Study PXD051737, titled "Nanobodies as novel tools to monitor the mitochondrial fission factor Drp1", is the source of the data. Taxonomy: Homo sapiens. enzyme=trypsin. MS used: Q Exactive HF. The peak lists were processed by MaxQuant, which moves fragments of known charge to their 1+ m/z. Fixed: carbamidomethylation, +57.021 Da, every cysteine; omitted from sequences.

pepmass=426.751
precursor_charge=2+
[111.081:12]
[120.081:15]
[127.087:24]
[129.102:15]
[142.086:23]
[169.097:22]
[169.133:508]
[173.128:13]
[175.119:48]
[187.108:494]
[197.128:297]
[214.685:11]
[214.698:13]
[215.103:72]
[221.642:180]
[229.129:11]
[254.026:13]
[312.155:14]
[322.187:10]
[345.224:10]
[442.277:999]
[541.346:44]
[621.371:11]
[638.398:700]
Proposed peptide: DVPVPVAR, high, 99%
PTMs: none; Molecular formula: C38H65N11O11; Monoisotopic mass: 851.4865 Da; Intensity explained: 95%; Bond coverage: 5 of 7; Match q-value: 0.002; Protein match: Dynamin-1-like protein (DNM1L, O00429); Species: Homo sapiens; Observed mass: 851.487 Da; Specificity: one end was not made by the enzyme; Residues the ladder does not order: D1-V2, V6-A7
Ions assigned: 442.277 [y4], 638.398 [y6], 169.133 [int VP-CO], 187.108 [a2], 197.128 [int VP], 221.642 [y4²⁺], 215.103 [b2], 175.119 [y1], 541.346 [y5], 312.155 [b3], 621.371 [y6-NH3], 229.129 [y2-NH3], 345.224 [y3]